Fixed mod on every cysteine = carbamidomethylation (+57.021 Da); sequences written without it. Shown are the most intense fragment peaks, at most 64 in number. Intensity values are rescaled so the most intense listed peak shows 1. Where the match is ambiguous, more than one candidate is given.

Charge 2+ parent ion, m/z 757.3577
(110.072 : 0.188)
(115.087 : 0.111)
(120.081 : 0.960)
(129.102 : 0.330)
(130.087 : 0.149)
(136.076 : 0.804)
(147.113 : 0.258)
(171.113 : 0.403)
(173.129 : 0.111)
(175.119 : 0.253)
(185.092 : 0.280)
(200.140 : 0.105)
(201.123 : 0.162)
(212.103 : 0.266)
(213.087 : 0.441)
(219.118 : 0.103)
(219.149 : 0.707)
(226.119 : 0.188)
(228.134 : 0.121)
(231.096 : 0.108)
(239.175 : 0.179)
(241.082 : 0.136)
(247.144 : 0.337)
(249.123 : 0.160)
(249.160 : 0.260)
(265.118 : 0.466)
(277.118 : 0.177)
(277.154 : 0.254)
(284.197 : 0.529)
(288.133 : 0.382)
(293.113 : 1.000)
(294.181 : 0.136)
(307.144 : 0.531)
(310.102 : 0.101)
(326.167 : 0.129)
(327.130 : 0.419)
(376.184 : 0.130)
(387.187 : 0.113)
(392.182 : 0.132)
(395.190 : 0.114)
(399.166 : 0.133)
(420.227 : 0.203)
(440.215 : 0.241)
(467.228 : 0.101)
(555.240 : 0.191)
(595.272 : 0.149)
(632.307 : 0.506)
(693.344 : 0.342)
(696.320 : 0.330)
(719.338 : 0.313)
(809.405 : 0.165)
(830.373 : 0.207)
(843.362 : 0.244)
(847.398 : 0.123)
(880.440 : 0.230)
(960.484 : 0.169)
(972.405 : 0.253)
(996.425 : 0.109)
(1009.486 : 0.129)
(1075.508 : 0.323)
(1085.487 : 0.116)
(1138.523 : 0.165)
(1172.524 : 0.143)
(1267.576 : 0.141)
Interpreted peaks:
  147.113 y1 +K
  595.272 y4 +W[Trp->Kynurenin]EE
  696.320 y5 +T
  809.405 y6 +L
  880.440 y7 +A
  1009.486 y8 +E
  1138.523 y9 +E
  1267.576 y10 +E
  247.144 b2 +VF
  376.184 b3 +E
  129.102 y1-H2O
  130.087 y1-NH3
  387.187 y3-H2O
  219.149 a2
  120.081 imm. F
Interpretation: VFEEEALTW[Trp->Kynurenin]EEK (prob. 90%)
PTMs: oxidation to kynurenine on W9
Molecular formula: C68H100N14O25
Theoretical neutral mass: 1512.6984 Da
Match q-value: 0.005

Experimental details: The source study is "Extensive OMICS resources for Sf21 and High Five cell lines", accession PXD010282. Organisms in this study: Spodoptera frugiperda and Trichoplusia ni. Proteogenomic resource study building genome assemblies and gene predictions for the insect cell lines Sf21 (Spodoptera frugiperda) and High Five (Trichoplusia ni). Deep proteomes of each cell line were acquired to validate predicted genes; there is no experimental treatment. Sample details: strain: Sf21; material: cells; extract: tryptic peptides, high pH reversed-phase prefractionated; method: MaxQuant Andromeda peak list, HCD FTMS. Digest: trypsin. The software merged each recognised isotope cluster into one peak at charge 1.